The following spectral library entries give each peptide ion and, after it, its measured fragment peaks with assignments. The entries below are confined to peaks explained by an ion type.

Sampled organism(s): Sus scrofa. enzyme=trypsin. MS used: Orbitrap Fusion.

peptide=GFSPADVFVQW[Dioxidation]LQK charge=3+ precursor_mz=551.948
147.114	23	y(1)
157.098	9	int SP-CO
169.100	6	int PA
177.104	100	a(2)
185.093	8	int SP
205.100	36	b(2)
256.134	7	int SPA
257.165	9	y(2)-H2O
258.149	20	y(2)-NH3
275.174	12	y(2)
284.128	59	int PAD
292.132	11	b(3)
347.138	11	int QW[Dioxidation]
371.161	29	int SPAD
383.198	20	int PADV
388.261	14	y(3)
446.211	18	int VQW[Dioxidation]
460.228	18	b(5)
530.267	15	int PADVF
557.244	12	b(6)-H2O
589.309	20	y(4)-NH3
606.335	25	y(4)
656.314	20	b(7)-H2O
674.323	12	b(7)
716.382	15	y(12)-H2O²⁺
734.393	51	y(5)
803.387	17	b(8)-H2O
816.437	9	y(6)-NH3
821.394	9	b(8)
833.464	51	y(6)
980.532	35	y(7)
Probability correct: 90%

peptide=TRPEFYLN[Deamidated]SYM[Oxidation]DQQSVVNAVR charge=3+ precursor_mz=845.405
175.121	24	y(1)
227.105	5	int PE
241.132	22	b(2)-NH3
258.159	18	b(2)
263.074	5	int M[Oxidation]D
274.191	12	y(2)
311.110	7	int YM[Oxidation]
345.229	14	y(3)
374.176	8	int PEF
426.138	8	int YM[Oxidation]D
442.249	6	y(4)-NH3
459.274	31	y(4)
484.257	10	b(4)
491.779	8	y(9)-H2O²⁺
558.345	54	y(5)
631.331	14	b(5)
657.414	37	y(6)
744.447	100	y(7)
766.395	13	a(6)
776.373	5	b(6)-H2O
794.394	41	b(6)
854.494	6	y(8)-H2O
855.474	13	y(8)-NH3
872.507	64	y(8)
879.481	21	a(7)
907.480	69	b(7)
983.540	28	y(9)-NH3
1000.564	21	y(9)
1022.509	40	b(8)
1091.531	13	b(9)-H2O
1098.567	11	y(10)-NH3
1109.543	34	b(9)
1115.594	38	y(10)
1244.606	8	y(11)-H2O
1245.604	12	y(11)-NH3
1272.611	23	b(10)
1470.669	7	b(12)-CH4SO
1534.668	8	b(12)
Probability correct: 99%

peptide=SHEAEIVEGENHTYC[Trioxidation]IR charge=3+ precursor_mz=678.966
158.094	4	y(1)-NH3
175.121	100	y(1)
197.106	3	a(2)
225.101	30	b(2)
288.207	46	y(2)
336.135	2	b(3)-H2O
354.145	16	b(3)
425.184	7	b(4)
554.228	16	b(5)
639.316	2	a(6)
649.296	2	b(6)-H2O
666.803	5	b(12)²⁺
667.311	18	b(6)
708.322	13	b(13)-H2O²⁺
717.327	13	b(13)²⁺
766.381	8	b(7)
789.854	17	b(14)-H2O²⁺
798.859	18	b(14)²⁺
895.421	6	b(8)
1081.489	4	b(10)
1195.532	4	b(11)
Probability correct: 85%